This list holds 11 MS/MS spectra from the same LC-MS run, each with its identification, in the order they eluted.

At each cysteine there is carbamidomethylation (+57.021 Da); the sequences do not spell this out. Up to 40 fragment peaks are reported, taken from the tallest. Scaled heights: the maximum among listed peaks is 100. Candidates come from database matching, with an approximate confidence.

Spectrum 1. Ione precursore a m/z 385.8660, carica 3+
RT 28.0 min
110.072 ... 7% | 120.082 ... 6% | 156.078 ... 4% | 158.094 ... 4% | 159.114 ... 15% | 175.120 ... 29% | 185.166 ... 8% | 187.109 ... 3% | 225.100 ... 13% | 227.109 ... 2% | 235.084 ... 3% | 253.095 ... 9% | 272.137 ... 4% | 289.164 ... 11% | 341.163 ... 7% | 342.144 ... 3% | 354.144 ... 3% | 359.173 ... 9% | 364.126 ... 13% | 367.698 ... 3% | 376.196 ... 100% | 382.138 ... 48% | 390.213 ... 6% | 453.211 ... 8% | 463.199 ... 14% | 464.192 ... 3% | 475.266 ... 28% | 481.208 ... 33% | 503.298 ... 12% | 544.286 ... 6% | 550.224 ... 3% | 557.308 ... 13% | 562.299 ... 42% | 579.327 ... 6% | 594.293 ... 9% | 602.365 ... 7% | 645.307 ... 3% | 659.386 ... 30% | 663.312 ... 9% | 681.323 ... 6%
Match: N(+0.98)HEVLSVSNR
Reliability: 99%
Order taken from the database: N1-H2
Matched peaks: {"H immonium": 110.072, "y1-NH3": 158.094, "SV-CO internal": 159.114, "y1": 175.120, "SV internal": 187.109, "a2": 225.100, "b2-H2O": 235.084, "b2": 253.095, "y2-NH3": 272.137, "y2": 289.164, "b6^2": 341.163, "a3": 354.144, "y3-NH3": 359.173, "b3-H2O": 364.126, "y3": 376.196, "b3": 382.138, "a4": 453.211, "b4-H2O": 463.199, "y4": 475.266, "b4": 481.208, "y5-H2O": 544.286, "y5": 562.299, "b5": 594.293, "b6-H2O": 663.312, "b6": 681.323}

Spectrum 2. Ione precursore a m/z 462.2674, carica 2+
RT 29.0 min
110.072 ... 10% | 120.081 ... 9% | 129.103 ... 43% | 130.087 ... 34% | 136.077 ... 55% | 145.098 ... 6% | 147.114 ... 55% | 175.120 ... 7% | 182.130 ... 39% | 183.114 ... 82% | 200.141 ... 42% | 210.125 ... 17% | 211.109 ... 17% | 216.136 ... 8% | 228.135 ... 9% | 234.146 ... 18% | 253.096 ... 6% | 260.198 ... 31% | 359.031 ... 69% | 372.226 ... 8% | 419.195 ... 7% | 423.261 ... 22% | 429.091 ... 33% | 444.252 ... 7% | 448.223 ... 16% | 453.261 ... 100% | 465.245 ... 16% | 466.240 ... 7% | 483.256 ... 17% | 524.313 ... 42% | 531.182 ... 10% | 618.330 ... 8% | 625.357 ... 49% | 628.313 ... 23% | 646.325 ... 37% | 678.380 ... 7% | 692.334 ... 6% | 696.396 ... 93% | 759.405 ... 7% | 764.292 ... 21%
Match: QVATTYIK
Reliability: 99%
Order taken from the database: Q1-V2
Matched peaks: {"y1-H2O": 129.103, "y1-NH3": 130.087, "Y immonium": 136.077, "y1": 147.114, "a2": 200.141, "b2-H2O": 210.125, "b2-NH3": 211.109, "b2": 228.135, "y2": 260.198, "y3": 423.261, "parent-H2O^2": 453.261, "b5-H2O": 483.256, "y4": 524.313, "y5": 625.357, "b6-H2O": 646.325, "y6-H2O": 678.380, "y6": 696.396, "b7-H2O": 759.405}

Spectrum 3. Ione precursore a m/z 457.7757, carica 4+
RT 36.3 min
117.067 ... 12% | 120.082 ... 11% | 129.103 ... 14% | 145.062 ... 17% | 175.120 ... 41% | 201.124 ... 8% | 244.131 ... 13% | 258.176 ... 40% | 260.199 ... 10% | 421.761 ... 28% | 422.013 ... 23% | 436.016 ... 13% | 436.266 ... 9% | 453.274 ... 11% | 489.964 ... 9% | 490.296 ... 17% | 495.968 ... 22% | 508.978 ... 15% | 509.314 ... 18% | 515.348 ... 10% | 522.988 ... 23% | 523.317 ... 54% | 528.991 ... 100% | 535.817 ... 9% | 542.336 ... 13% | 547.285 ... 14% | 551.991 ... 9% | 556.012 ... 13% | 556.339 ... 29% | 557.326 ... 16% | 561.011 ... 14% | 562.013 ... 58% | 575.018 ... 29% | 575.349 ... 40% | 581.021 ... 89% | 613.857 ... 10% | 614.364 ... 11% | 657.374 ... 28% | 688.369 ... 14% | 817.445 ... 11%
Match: SGVVVRLYARPDAIRR
Reliability: 90%
Order taken from the database: V5-D12, A13-R15
Matched peaks: {"a2": 117.067, "b2": 145.062, "y1": 175.120, "b3": 244.131, "y4^2": 258.176, "y14^4": 421.761, "y14^4 M+1": 422.013, "y15^4": 436.016, "y15^4 M+1": 436.266, "parent-H2O^4": 453.274, "y12^3": 495.968, "y4": 515.348, "y13^3": 528.991, "b15^3": 551.991, "y14^3": 562.013, "y15^3": 581.021, "b12^2": 657.374}

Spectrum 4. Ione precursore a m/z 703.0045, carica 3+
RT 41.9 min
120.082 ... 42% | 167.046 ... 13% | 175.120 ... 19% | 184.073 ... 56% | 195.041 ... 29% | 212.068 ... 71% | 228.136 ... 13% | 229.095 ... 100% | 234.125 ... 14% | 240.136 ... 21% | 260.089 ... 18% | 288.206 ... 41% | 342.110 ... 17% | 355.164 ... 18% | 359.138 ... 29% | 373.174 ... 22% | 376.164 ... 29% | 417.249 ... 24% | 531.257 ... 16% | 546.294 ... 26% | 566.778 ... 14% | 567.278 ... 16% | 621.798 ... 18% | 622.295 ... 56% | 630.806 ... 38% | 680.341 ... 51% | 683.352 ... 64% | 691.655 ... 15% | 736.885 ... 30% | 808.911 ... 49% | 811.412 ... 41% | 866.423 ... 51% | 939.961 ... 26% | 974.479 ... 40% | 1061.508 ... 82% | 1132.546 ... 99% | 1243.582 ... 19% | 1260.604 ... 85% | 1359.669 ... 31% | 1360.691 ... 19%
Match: NNFN(+0.98)GSLVQASYQHEELR
Reliability: 99%
Order taken from the database: G5-S6
Matched peaks: {"F immonium": 120.082, "y1": 175.120, "b2-NH3": 212.068, "VQ internal": 228.136, "b2": 229.095, "N(+0.98)GS internal": 260.089, "y2": 288.206, "b3-NH3": 359.138, "N(+0.98)GSL internal": 373.174, "b3": 376.164, "y3": 417.249, "y8^2": 531.257, "y4": 546.294, "y9^2": 566.778, "y9^2 M+1": 567.278, "y10-H2O^2": 621.798, "y10-NH3^2": 622.295, "y10^2": 630.806, "y11^2": 680.341, "y5": 683.352, "y12^2": 736.885, "y14^2": 808.911, "y6": 811.412, "y15^2": 866.423, "y16^2": 939.961, "y7": 974.479, "y8": 1061.508, "y9": 1132.546, "y10-NH3": 1243.582, "y10": 1260.604, "y11": 1359.669}

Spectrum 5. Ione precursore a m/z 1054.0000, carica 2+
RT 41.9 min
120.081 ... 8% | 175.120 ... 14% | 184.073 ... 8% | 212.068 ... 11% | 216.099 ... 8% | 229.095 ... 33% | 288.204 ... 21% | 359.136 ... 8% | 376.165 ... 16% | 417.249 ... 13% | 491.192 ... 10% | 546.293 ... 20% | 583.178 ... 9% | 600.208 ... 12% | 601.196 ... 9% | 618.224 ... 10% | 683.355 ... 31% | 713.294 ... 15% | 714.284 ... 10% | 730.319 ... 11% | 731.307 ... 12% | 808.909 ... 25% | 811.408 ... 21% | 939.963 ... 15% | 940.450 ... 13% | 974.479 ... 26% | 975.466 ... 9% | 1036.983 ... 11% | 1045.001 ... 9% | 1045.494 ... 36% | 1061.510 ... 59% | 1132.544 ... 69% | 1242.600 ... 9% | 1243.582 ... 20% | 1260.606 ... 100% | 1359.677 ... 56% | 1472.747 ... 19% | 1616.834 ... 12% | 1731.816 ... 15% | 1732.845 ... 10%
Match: NNFN(+0.98)GSLVQASYQHEELR
Reliability: 99%
Order taken from the database: G5-S6
Matched peaks: {"F immonium": 120.081, "y1": 175.120, "b2-NH3": 212.068, "b2": 229.095, "y2": 288.204, "b3-NH3": 359.136, "b3": 376.165, "y3": 417.249, "b4": 491.192, "y4": 546.293, "b6-NH3": 618.224, "y5": 683.355, "b7-H2O": 730.319, "b7-NH3": 731.307, "y14^2": 808.909, "y6": 811.408, "y16^2": 939.963, "y7": 974.479, "b9": 975.466, "parent-H2O^2": 1045.001, "parent-NH3^2": 1045.494, "y8": 1061.510, "y9": 1132.544, "y10-H2O": 1242.600, "y10-NH3": 1243.582, "y10": 1260.606, "y11": 1359.677, "y12": 1472.747, "y14": 1616.834, "y15": 1731.816}

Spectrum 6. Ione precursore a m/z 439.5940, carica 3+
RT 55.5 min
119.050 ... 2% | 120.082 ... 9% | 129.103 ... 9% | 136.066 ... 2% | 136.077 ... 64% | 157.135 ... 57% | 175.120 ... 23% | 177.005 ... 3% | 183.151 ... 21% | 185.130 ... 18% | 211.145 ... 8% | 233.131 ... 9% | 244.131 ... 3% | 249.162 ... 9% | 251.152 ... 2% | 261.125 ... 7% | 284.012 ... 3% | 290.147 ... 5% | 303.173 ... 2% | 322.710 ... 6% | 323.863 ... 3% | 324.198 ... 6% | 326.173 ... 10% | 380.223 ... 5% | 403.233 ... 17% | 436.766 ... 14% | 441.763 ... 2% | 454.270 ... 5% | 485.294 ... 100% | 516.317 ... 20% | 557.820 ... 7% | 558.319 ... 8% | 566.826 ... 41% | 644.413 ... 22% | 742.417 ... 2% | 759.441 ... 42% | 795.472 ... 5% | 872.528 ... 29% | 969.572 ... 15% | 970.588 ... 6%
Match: ALYPLDKLLDR
Reliability: 99%
Order taken from the database: A1-L2
Matched peaks: {"Y immonium": 136.077, "a2": 157.135, "y1": 175.120, "PL-CO internal": 183.151, "b2": 185.130, "PL internal": 211.145, "YP-CO internal": 233.131, "DK internal": 244.131, "YP internal": 261.125, "y2": 290.147, "y5^2": 322.710, "y8^3": 323.863, "PLD internal": 326.173, "y6^2": 380.223, "y3": 403.233, "y7^2": 436.766, "PLDK internal": 454.270, "y8^2": 485.294, "y4": 516.317, "y9-H2O^2": 557.820, "y9-H2O^2 M+1": 558.319, "y9^2": 566.826, "y5": 644.413, "y6-NH3": 742.417, "y6": 759.441, "y7": 872.528, "y8": 969.572}

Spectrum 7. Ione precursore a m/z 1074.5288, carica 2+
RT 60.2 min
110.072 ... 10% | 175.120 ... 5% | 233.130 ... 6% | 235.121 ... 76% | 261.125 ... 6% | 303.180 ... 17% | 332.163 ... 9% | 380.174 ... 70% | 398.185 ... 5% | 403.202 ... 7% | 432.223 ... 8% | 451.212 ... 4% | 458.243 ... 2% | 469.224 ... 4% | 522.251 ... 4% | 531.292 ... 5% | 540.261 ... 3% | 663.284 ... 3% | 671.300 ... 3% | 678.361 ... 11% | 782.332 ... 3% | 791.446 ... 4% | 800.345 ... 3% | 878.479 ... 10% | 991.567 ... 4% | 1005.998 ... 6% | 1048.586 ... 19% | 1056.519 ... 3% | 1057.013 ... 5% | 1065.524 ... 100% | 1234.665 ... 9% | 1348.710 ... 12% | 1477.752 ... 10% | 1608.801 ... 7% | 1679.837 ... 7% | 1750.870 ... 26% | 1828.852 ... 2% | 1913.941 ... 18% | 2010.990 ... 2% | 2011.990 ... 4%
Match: HPYAAMENWGLSIFVEQR
Reliability: 99%
Order taken from the database: none
Matched peaks: {"H immonium": 110.072, "y1": 175.120, "PY-CO internal": 233.130, "b2": 235.121, "PY internal": 261.125, "y2": 303.180, "PYA internal": 332.163, "b3-H2O": 380.174, "b3": 398.185, "PYAA internal": 403.202, "y3": 432.223, "b4-H2O": 451.212, "b4": 469.224, "b5-H2O": 522.251, "y4": 531.292, "b5": 540.261, "PYAAME internal": 663.284, "b6": 671.300, "y5": 678.361, "b7-H2O": 782.332, "y6": 791.446, "b7": 800.345, "y7": 878.479, "y8": 991.567, "y17^2": 1005.998, "y9": 1048.586, "parent-H2O^2": 1065.524, "y10": 1234.665, "y11": 1348.710, "y12": 1477.752, "y13": 1608.801, "y14": 1679.837, "y15": 1750.870, "b16-NH3": 1828.852, "y16": 1913.941, "y17": 2010.990, "y17 M+1": 2011.990}

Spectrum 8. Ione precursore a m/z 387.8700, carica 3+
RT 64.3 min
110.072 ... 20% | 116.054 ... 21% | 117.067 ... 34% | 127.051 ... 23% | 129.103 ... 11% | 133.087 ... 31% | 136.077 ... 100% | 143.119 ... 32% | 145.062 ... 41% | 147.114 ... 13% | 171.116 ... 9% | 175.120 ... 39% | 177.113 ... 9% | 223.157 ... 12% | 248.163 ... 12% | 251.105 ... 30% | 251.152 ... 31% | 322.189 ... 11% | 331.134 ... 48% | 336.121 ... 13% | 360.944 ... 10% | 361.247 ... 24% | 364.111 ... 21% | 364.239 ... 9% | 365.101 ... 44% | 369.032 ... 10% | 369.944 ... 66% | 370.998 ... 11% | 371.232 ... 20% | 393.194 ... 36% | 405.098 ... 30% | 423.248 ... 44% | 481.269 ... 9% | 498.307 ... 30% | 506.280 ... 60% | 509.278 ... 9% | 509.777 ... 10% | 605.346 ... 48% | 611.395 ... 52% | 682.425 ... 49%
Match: GSGDYALHITK
Reliability: 99%
Order taken from the database: G1-S2, G3-D4
Matched peaks: {"H immonium": 110.072, "a2": 117.067, "b2-H2O": 127.051, "y1-H2O": 129.103, "Y immonium": 136.077, "b2": 145.062, "y1": 147.114, "LH-CO internal": 223.157, "y2": 248.163, "LH internal": 251.152, "ALH internal": 322.189, "GDY internal": 336.121, "y3": 361.247, "LHI internal": 364.239, "y7^2": 423.248, "y4": 498.307, "y9^2": 509.278, "y9^2 M+1": 509.777, "y5": 611.395, "y6": 682.425}

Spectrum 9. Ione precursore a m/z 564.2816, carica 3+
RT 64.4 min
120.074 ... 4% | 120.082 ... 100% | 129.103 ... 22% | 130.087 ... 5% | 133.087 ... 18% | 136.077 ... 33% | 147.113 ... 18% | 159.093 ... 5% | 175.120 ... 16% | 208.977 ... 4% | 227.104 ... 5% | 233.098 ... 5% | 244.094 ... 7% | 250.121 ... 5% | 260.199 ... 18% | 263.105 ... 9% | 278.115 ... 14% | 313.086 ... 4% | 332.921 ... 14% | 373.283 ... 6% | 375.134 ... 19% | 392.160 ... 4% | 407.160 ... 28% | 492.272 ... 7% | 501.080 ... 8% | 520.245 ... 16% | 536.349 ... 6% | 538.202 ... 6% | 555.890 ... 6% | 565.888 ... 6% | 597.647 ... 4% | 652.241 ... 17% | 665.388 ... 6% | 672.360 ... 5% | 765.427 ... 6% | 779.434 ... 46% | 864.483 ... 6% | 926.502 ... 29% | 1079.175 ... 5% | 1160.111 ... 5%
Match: MENYNIFNEYILK
Reliability: 99%
Order taken from the database: M1-N3
Matched peaks: {"F immonium": 120.082, "y1-H2O": 129.103, "y1-NH3": 130.087, "Y immonium": 136.077, "y1": 147.113, "a2": 233.098, "EN internal": 244.094, "NY-CO internal": 250.121, "y2": 260.199, "NY internal": 278.115, "y3": 373.283, "b3": 375.134, "NYN internal": 392.160, "ENY internal": 407.160, "NEYI internal": 520.245, "y4": 536.349, "b4": 538.202, "b5": 652.241, "y5": 665.388, "y6": 779.434, "y7": 926.502}

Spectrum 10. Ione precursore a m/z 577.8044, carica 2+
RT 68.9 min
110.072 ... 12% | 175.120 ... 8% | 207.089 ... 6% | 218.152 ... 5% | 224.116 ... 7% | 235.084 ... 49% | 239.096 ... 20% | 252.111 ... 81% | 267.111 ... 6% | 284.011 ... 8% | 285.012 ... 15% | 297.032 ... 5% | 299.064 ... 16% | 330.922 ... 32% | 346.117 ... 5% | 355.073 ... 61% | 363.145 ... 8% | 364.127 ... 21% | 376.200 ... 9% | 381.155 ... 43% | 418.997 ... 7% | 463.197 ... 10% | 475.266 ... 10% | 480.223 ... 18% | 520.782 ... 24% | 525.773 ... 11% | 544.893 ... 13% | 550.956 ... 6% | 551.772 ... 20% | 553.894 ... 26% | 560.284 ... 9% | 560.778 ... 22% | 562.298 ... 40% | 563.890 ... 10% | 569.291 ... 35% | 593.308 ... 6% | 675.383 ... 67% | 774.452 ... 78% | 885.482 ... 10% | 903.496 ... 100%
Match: NHEVLSVSNR
Reliability: 99%
Order taken from the database: S8-N9
Matched peaks: {"H immonium": 110.072, "y1": 175.120, "a2": 224.116, "b2-NH3": 235.084, "b2": 252.111, "HE internal": 267.111, "b3-H2O": 363.145, "b3-NH3": 364.127, "y3": 376.200, "b3": 381.155, "b4-NH3": 463.197, "y4": 475.266, "b4": 480.223, "y9^2": 520.782, "y5": 562.298, "parent-NH3^2": 569.291, "b5": 593.308, "y6": 675.383, "y7": 774.452, "y8-H2O": 885.482, "y8": 903.496}

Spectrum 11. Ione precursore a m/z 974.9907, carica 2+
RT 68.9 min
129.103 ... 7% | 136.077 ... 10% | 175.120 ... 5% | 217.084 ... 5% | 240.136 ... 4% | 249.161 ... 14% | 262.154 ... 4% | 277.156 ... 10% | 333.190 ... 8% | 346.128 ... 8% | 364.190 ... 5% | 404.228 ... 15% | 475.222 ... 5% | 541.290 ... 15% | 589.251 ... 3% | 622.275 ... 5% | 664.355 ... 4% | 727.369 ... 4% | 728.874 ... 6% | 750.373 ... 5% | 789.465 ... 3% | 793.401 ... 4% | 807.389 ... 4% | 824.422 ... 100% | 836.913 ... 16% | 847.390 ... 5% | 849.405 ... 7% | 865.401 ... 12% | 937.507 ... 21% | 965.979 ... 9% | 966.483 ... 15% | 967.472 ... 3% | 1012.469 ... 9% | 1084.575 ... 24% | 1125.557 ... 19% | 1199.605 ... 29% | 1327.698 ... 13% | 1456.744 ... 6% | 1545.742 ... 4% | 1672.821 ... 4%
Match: YLSEEKDFLPWHAASR
Reliability: 99%
Order taken from the database: Y1-L2
Matched peaks: {"Y immonium": 136.077, "y1": 175.120, "SE internal": 217.084, "a2": 249.161, "y2": 262.154, "b2": 277.156, "y3": 333.190, "SEE internal": 346.128, "b3": 364.190, "y4": 404.228, "b4-H2O": 475.222, "y5": 541.290, "b5": 622.275, "y11^2": 664.355, "y6": 727.369, "y12^2": 728.874, "b6": 750.373, "y13^2": 793.401, "y7-NH3": 807.389, "y7": 824.422, "y14^2": 836.913, "b7-H2O": 847.390, "b7": 865.401, "y8": 937.507, "parent-H2O^2": 965.979, "parent-NH3^2": 966.483, "b8": 1012.469, "y9": 1084.575, "b9": 1125.557, "y10": 1199.605, "y11": 1327.698, "y12": 1456.744, "b12": 1545.742, "y14": 1672.821}

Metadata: The material is from Homo sapiens. Protease used: trypsin. How were the ions fragmented? By HCD.